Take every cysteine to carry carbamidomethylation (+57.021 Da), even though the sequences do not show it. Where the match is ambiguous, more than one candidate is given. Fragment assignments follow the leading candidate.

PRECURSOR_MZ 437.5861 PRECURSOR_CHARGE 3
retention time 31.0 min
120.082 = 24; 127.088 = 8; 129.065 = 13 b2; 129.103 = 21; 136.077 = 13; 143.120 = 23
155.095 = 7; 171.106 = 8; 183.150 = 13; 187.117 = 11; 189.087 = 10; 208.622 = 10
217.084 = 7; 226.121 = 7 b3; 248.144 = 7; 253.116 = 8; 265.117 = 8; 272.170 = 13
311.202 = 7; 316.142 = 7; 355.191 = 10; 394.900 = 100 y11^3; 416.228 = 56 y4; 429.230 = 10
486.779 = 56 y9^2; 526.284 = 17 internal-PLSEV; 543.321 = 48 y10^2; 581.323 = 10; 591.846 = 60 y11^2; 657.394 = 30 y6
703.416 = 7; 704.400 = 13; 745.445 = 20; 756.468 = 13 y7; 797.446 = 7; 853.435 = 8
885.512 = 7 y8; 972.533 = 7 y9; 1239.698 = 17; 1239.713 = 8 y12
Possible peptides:
- AGPLSEVLKPGSR [confident]
Mods: none
Formula: C57H99N17O18
Theoretical neutral mass: 1309.7354 Da
Precursor error: +0.8 ppm
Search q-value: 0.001
Species: Ornithodoros moubata
Precursor neutral mass: 1309.736 Da

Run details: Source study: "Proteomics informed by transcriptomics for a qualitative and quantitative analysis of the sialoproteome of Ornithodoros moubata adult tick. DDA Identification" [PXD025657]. The sample comes from Ornithodoros moubata. The sample: material: saliva; time: adult. Protein cleavage by trypsin. Source instrument: TripleTOF 6600.